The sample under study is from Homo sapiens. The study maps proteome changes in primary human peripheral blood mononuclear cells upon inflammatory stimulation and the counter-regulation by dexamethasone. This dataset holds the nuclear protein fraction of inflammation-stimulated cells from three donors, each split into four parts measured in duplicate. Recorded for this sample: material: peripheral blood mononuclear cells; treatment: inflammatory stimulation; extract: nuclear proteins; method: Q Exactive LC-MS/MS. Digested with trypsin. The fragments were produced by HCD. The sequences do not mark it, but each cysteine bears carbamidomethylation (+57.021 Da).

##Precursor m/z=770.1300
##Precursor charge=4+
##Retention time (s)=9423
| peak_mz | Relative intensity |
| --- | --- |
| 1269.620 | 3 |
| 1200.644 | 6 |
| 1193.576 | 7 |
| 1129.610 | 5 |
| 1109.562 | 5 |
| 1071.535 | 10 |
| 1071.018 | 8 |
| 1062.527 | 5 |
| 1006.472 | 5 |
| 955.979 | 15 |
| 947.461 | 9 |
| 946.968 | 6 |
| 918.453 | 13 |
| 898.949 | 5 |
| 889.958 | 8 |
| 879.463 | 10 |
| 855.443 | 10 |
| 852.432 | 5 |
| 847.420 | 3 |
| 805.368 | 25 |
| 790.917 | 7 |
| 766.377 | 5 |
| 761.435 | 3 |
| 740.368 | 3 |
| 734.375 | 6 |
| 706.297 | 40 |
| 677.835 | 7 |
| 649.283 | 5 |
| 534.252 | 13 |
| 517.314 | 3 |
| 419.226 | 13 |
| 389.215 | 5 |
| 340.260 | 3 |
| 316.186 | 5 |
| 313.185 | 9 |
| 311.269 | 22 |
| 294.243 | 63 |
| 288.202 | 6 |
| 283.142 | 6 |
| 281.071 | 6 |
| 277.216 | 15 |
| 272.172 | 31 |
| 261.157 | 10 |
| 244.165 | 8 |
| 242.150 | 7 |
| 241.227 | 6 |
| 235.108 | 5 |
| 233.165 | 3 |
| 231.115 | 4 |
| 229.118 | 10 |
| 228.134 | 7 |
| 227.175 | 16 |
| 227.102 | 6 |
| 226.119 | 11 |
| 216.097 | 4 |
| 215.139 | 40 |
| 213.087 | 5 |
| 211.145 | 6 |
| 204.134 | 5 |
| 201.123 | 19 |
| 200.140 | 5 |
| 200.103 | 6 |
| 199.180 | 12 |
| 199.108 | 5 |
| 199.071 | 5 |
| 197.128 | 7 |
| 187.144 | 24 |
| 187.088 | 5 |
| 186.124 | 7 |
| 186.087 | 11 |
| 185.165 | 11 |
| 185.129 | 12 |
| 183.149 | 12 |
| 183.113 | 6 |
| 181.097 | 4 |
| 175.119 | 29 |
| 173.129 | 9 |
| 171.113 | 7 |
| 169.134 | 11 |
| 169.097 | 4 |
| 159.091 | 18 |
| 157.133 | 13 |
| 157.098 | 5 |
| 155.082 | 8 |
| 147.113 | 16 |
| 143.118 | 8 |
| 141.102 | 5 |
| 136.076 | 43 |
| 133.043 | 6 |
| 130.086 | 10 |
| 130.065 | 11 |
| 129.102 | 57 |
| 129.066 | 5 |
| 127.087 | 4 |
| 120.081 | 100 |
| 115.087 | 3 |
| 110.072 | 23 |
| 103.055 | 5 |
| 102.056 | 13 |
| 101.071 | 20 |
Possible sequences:
  LAQAWFNTHRELLESN(+0.98)FTLVGDDGTNK (prob. 0.55)
  LAQAWFNTHRELLESNFTLVGDDGTNK with an M+1 precursor (prob. 0.40)
Either deamidation, or the instrument picked a heavier isotope.
Taxon: Homo sapiens | Measured neutral mass: 3076.491 Da
Ion assignments for the first candidate:
120.081: immonium F
129.102: y1-H2O
706.297: y7
805.368: y8
110.072: immonium H
101.071: immonium Q
159.091: immonium W
147.113: y1
419.226: y4
534.252: y5
918.453: y9
157.133: a2
102.056: immonium E
185.129: b2
130.086: y1-NH3
261.157: y2
855.443: b14++
1071.535: b18-H2O++
947.461: b16-H2O++
313.185: b3
889.958: b15-H2O++
790.917: b13++
677.835: b11++
734.375: b12++
898.949: b15++
649.283: y6